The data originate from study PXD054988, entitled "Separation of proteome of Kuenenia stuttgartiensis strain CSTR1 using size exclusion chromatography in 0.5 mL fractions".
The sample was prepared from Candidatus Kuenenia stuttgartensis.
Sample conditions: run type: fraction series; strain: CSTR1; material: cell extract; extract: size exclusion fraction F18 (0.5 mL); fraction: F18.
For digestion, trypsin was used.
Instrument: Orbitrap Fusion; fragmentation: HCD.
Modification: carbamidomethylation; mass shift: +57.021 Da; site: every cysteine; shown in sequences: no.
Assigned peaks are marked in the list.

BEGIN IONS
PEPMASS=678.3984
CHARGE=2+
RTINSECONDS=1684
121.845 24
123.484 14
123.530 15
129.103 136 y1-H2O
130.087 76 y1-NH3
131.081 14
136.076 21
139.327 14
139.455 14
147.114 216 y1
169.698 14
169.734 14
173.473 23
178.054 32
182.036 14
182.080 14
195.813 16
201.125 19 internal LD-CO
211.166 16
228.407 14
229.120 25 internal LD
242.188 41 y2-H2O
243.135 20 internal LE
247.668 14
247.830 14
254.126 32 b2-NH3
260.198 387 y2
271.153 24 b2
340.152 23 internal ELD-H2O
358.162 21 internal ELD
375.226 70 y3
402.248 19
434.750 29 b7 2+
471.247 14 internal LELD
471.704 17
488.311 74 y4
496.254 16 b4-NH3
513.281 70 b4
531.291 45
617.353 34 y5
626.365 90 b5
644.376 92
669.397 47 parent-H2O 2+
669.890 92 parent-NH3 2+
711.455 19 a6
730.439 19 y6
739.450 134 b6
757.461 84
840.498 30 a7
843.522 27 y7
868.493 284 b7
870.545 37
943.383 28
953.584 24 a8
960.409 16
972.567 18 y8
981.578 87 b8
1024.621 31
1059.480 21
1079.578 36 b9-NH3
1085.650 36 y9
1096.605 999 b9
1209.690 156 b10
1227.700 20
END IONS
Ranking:
#1 NRLELLELDLK | firm
Modifications: none; Mass error: +0.2 ppm; Bonds covered: 9 of 10; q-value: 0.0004; Protein match: Uncharacterized protein (KsCSTR_02790, Q1PY32); Position in protein: 7-17; Neutral mass: 1354.782 Da; Order taken from the database: N1-R2